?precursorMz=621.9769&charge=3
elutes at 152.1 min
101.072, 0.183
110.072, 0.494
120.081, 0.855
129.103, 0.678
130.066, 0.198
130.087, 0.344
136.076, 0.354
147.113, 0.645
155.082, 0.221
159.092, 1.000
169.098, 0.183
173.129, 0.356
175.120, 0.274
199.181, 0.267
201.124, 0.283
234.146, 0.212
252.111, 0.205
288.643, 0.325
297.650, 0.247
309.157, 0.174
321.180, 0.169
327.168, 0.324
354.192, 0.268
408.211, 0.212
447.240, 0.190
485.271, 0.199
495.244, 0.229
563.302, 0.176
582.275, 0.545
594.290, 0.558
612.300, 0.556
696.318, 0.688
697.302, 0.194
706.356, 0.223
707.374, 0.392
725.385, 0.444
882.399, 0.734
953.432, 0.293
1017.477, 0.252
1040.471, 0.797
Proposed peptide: PGTAPTSLVSAWNSSSSSK
Confidence: firm
Modifications: none
Theoretical neutral mass: 1862.9010 Da
Matched intensity: 67%
Protein's organism: Homo sapiens
Observed mass: 1862.909 Da
Order taken from the database: P1-G2, T3-A4, P5-S7
Annotated peaks: [(159.092, "immonium W"), (1040.471, "y10"), (882.399, "y8"), (696.318, "y7"), (129.103, "y1-H2O"), (147.113, "y1"), (594.290, "b7-H2O"), (612.300, "b7"), (582.275, "y6"), (725.385, "b8"), (707.374, "b8-H2O"), (173.129, "int. SL-CO"), (130.087, "y1-NH3"), (327.168, "b4"), (953.432, "y9"), (201.124, "int. SL"), (495.244, "y5"), (155.082, "b2"), (234.146, "y2"), (408.211, "y4"), (169.098, "int. AP"), (309.157, "b4-H2O"), (321.180, "y3")]

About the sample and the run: The biological source of the sample is Homo sapiens. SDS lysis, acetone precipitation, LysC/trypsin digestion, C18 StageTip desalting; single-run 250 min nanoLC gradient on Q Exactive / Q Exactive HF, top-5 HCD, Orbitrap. Protease used: trypsin. Fragmentation by HCD.